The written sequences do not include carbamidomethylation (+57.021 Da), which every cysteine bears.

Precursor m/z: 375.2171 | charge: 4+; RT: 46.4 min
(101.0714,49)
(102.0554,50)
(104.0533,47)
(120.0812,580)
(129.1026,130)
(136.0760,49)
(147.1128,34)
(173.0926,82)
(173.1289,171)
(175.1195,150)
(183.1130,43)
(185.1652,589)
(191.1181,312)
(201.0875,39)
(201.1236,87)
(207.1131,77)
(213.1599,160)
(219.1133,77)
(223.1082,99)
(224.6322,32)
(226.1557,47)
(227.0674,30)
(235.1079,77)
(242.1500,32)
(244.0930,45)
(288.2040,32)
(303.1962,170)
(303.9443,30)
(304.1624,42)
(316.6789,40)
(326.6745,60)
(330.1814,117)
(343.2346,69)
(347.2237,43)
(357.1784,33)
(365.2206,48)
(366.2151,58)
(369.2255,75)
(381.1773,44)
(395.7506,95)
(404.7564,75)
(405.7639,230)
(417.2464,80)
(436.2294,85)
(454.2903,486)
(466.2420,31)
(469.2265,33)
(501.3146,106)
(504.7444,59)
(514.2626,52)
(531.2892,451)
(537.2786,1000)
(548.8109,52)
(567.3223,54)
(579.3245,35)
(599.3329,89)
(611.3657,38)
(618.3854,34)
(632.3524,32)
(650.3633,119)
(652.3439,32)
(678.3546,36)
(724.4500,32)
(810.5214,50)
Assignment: FSLQDPPNKKPKV
Estimated confidence: 90%
Mods: none | Formula: C69H112N18O19 | Calculated mass: 1496.8351 Da | Error: +2.8 ppm | Intensity explained: 28% | From protein: UDP-glucose 6-dehydrogenase (Ugdh, O70475) | Observed mass: 1496.839 Da | Order not shown by the fragments: F1-S2, L3-D5, P7-K9, P11-V13
Annotation:
Q immonium	101.0714
F immonium	120.0812
a2	207.1131
b2	235.1079
y8³⁺	303.1962
b3-H2O	330.1814
y3	343.2346
int LQD	357.1784
y7²⁺	405.7639
y8²⁺	454.2903
b9²⁺	514.2626
y10-NH3²⁺	567.3223
y7	810.5214

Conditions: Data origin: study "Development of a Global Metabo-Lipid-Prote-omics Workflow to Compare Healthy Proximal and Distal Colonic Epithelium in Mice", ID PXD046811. The specimen is from Mus musculus. Experimental condition: genotype: wild type; health: healthy. Cleaved with trypsin. The instrument in this experiment was Q Exactive HF-X; ions were fragmented by HCD.